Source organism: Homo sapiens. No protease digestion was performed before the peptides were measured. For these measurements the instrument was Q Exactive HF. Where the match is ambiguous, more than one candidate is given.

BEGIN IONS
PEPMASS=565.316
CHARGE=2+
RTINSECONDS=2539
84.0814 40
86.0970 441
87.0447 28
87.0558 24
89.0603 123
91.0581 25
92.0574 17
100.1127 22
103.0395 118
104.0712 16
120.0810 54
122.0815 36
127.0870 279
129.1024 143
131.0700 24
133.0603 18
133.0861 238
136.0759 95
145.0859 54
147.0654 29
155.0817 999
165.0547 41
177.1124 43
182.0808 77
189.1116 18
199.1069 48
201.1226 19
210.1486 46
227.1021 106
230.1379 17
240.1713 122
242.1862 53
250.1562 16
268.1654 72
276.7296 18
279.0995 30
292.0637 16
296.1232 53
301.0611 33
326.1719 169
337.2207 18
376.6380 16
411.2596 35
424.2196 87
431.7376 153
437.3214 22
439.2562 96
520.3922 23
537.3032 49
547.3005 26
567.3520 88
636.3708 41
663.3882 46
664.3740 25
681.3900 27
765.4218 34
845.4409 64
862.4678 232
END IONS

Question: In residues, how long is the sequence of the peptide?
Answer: 10 residues.

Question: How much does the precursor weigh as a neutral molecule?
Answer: Applying (m/z − 1.00728) × 2 yields 1128.617 Da.

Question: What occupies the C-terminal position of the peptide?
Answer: Y, tyrosine.

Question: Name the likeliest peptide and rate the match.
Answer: GPIPEVLKNY
Chance of being right: 0.99

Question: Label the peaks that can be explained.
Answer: {"84.0814": "imm K-NH3", "86.0970": "imm L/I", "87.0558": "imm N", "127.0870": "a2", "136.0759": "imm Y", "155.0817": "b2", "182.0808": "y1", "199.1069": "int. PE-CO", "227.1021": "int. PE", "240.1713": "a3", "242.1862": "int. LK", "250.1562": "b3-H2O", "268.1654": "b3", "279.0995": "y2-NH3", "296.1232": "y2", "326.1719": "int. PEV", "424.2196": "y3", "431.7376": "y7++", "439.2562": "int. IPEV", "537.3032": "y4", "567.3520": "int. PEVLK", "636.3708": "y5", "681.3900": "int. PEVLKN", "765.4218": "y6", "845.4409": "y7-NH3", "862.4678": "y7"}

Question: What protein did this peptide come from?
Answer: Cathepsin D (CTSD, P07339), residues 65 to 74.

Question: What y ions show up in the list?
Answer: y1, y2, y3, y4, y5, y6 and y7.